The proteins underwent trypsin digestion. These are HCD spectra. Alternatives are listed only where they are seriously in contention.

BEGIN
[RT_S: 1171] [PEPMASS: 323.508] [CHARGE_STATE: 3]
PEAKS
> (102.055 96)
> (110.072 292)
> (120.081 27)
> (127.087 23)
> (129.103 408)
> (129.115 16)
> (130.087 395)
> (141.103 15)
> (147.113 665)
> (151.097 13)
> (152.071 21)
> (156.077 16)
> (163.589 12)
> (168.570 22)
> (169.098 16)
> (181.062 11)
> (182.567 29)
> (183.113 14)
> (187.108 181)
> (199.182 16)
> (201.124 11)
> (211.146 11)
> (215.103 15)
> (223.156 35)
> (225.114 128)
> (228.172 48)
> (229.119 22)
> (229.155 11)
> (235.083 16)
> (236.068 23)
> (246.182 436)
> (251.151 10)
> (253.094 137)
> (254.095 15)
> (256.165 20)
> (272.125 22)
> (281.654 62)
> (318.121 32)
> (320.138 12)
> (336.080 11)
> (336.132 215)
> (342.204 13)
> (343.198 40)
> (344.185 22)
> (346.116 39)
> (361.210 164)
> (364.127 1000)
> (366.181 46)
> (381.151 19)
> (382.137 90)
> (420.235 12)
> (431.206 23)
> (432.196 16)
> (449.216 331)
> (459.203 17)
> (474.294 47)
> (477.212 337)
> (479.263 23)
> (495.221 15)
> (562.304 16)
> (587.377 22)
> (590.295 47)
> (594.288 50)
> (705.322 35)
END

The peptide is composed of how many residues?
Its length is 8 residues.

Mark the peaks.
m/z 147.11: y1
m/z 246.18: y2
m/z 361.21: y3
m/z 474.29: y4
m/z 587.38: y5
m/z 420.24: y7²⁺
m/z 382.14: b3
m/z 495.22: b4
m/z 129.10: y1-H2O
m/z 130.09: y1-NH3
m/z 228.17: y2-H2O
m/z 229.16: y2-NH3
m/z 343.20: y3-H2O
m/z 344.19: y3-NH3
m/z 364.13: b3-H2O
m/z 182.57: b3-H2O²⁺
m/z 477.21: b4-H2O
m/z 590.30: b5-H2O
m/z 705.32: b6-H2O
m/z 102.06: a1
m/z 187.11: DV-CO internal
m/z 201.12: LD-CO internal
m/z 215.10: DV internal
m/z 223.16: HI-CO internal
m/z 229.12: LD internal
m/z 251.15: HI internal
m/z 253.09: DH internal
m/z 342.20: ILD internal
m/z 366.18: DHI internal
m/z 479.26: DHIL internal
m/z 110.07: immonium H

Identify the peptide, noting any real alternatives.
- EDHILDVK (confidence 0.99)